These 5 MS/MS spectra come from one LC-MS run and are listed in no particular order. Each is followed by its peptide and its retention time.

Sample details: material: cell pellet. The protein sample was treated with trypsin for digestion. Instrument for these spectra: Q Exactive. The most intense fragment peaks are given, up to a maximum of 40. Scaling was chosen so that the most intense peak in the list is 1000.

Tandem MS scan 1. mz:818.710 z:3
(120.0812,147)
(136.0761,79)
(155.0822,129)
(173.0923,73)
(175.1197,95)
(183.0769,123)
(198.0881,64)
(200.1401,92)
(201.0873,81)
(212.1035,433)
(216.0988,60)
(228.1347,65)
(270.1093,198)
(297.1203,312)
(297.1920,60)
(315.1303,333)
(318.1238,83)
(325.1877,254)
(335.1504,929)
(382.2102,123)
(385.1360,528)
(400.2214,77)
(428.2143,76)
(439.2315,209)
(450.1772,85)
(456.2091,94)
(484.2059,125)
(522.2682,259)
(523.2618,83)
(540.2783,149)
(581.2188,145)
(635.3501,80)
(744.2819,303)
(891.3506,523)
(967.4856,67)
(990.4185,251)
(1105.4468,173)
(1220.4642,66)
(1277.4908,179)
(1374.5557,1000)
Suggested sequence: EANIPNINTIPGDDVFYMDC(cam)R
How sure: 99%
Alternatives: none
Peak labels: 175.1197 -> y1, 335.1504 -> y2, 450.1772 -> y3, 581.2188 -> y4, 744.2819 -> y5, 891.3506 -> y6, 990.4185 -> y7, 1105.4468 -> y8, 1220.4642 -> y9, 1277.4908 -> y10, 1374.5557 -> y11, 201.0873 -> b2, 315.1303 -> b3, 428.2143 -> b4, 967.4856 -> b9, 318.1238 -> y2-NH3, 183.0769 -> b2-H2O, 297.1203 -> b3-H2O, 173.0923 -> a2, 400.2214 -> a4, 155.0822 -> internal PG, 198.0881 -> internal NT-H2O, 200.1401 -> internal NI-CO, 212.1035 -> internal PN, 216.0988 -> internal NT, 228.1347 -> internal NI, 270.1093 -> internal PGD, 325.1877 -> internal NIP, 385.1360 -> internal PGDD, 439.2315 -> internal NIPN, 484.2059 -> internal PGDDV, 540.2783 -> internal PNINT, 120.0812 -> imm F, 136.0761 -> imm Y
Retention time: 68.2 min

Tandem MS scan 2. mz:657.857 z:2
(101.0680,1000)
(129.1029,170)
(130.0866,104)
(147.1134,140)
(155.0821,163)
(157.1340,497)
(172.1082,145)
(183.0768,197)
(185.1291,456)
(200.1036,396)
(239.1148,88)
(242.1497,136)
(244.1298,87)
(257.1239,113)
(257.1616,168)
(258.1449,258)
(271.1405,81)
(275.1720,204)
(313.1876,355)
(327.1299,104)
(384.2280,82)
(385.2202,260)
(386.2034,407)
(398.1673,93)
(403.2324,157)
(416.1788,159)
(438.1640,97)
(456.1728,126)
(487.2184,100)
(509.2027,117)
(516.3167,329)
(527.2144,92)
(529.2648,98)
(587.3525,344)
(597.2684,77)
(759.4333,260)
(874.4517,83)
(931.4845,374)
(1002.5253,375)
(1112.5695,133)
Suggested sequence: LAQAGDTAALQQK
How sure: 99%
Alternatives: none
Peak labels: 147.1134 -> y1, 275.1720 -> y2, 403.2324 -> y3, 516.3167 -> y4, 587.3525 -> y5, 759.4333 -> y7, 931.4845 -> y9, 1002.5253 -> y10, 185.1291 -> b2, 313.1876 -> b3, 384.2280 -> b4, 129.1029 -> y1-H2O, 130.0866 -> y1-NH3, 257.1616 -> y2-H2O, 258.1449 -> y2-NH3, 385.2202 -> y3-H2O, 386.2034 -> y3-NH3, 1112.5695 -> y11-H2O, 157.1340 -> a2, 172.1082 -> internal AQ-CO, 200.1036 -> internal AQ, 242.1497 -> internal LQ, 244.1298 -> internal TAA, 257.1239 -> internal QQ, 271.1405 -> internal AQA
Retention time: 26.7 min

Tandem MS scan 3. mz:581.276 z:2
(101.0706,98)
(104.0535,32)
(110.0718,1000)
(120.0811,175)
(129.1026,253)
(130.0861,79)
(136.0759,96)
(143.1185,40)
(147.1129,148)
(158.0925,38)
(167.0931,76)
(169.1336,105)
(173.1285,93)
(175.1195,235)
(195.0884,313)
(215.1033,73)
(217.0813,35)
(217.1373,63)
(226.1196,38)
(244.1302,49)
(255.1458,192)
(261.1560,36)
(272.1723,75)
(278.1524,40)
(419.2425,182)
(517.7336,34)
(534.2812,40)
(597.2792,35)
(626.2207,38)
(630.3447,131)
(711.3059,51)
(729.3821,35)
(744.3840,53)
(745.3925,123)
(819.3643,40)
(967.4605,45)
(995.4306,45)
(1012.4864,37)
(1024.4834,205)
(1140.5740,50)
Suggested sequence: HGTNFADFPR
How sure: 98%
Alternatives: none
Peak labels: 175.1195 -> y1, 272.1723 -> y2, 419.2425 -> y3, 967.4605 -> y8, 1024.4834 -> y9, 195.0884 -> b2, 158.0925 -> y1-NH3, 255.1458 -> y2-NH3, 167.0931 -> a2, 110.0718 -> imm H, 120.0811 -> imm F
Retention time: 34.2 min

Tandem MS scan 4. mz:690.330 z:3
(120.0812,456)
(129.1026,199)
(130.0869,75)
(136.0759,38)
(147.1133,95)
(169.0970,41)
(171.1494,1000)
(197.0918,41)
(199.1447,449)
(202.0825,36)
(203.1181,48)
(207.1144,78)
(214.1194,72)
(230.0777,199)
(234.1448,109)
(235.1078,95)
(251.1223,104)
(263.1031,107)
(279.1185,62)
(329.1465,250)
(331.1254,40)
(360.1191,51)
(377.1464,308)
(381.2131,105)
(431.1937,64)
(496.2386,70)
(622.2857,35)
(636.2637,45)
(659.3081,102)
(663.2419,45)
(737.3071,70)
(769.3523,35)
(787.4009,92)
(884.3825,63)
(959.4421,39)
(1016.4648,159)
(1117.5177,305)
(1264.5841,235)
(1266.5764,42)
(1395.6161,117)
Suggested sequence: VVVNDFMFTGGDKYDFSK
How sure: 99%
Alternatives: none
Peak labels: 147.1133 -> y1, 234.1448 -> y2, 381.2131 -> y3, 496.2386 -> y4, 659.3081 -> y5, 787.4009 -> y6, 959.4421 -> y8, 1016.4648 -> y9, 1117.5177 -> y10, 1264.5841 -> y11, 1395.6161 -> y12, 199.1447 -> b2, 129.1026 -> y1-H2O, 130.0869 -> y1-NH3, 171.1494 -> a2, 202.0825 -> internal ND-CO, 207.1144 -> internal FS-CO, 214.1194 -> internal VN, 230.0777 -> internal ND, 235.1078 -> internal FS, 251.1223 -> internal FM-CO, 263.1031 -> internal DF, 279.1185 -> internal FM, 329.1465 -> internal VND, 331.1254 -> internal TGGD, 377.1464 -> internal NDF, 120.0812 -> imm F, 136.0759 -> imm Y
Retention time: 58.4 min

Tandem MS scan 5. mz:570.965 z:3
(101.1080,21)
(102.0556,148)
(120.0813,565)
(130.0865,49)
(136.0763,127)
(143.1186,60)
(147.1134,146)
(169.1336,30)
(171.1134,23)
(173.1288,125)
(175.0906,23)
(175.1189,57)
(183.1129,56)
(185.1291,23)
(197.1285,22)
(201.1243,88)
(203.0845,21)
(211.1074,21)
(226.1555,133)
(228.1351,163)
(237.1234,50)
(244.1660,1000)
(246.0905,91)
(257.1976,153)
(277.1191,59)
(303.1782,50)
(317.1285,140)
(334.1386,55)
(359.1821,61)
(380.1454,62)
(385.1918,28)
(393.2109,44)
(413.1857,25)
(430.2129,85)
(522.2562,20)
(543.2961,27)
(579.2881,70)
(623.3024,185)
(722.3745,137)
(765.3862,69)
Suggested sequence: INMALFEGLVTYDPK
How sure: 99%
Alternatives: none
Peak labels: 147.1134 -> y1, 244.1660 -> y2, 522.2562 -> y4, 623.3024 -> y5, 722.3745 -> y6, 228.1351 -> b2, 430.2129 -> b4, 543.2961 -> b5, 130.0865 -> y1-NH3, 226.1555 -> y2-H2O, 211.1074 -> b2-NH3, 413.1857 -> b4-NH3, 143.1186 -> internal GL-CO, 171.1134 -> internal GL, 173.1288 -> internal VT-CO, 175.0906 -> internal MA-CO, 183.1129 -> internal VT-H2O, 185.1291 -> internal AL, 201.1243 -> internal VT, 203.0845 -> internal MA, 246.0905 -> internal NM, 277.1191 -> internal FE, 317.1285 -> internal NMA, 334.1386 -> internal FEG, 380.1454 -> internal TYD, 101.1080 -> imm K, 102.0556 -> imm E, 120.0813 -> imm F, 136.0763 -> imm Y
Retention time: 73.6 min